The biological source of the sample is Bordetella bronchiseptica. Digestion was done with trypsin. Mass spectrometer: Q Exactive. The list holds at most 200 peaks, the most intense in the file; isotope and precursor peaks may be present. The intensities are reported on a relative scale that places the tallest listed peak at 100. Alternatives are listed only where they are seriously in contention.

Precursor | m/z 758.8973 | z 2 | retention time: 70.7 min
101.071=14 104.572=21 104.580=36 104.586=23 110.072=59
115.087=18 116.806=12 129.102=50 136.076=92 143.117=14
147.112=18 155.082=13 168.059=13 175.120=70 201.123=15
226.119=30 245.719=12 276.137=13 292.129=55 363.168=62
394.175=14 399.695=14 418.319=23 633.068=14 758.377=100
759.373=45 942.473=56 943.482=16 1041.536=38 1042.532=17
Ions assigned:
ion	m/z
y1	175.120
y9	942.473
y10	1041.536
b2	292.129
b3	363.168
internal-VT	201.123
immonium Q	101.071
immonium H	110.072
immonium Y	136.076
y9 isotope	943.482
y10 isotope	1042.532
Call: YQALVTGQSGTVHR
Chance of being right: 90%
Could also be: nothing close
Mods: none; Elemental formula: C65H105N21O21; Error: +0.4 ppm; Intensity explained: 51%; Bond coverage: 5 of 13; Observed mass: 1515.780 Da; Residues whose order the peaks leave open: Y1-Q2, T6-H13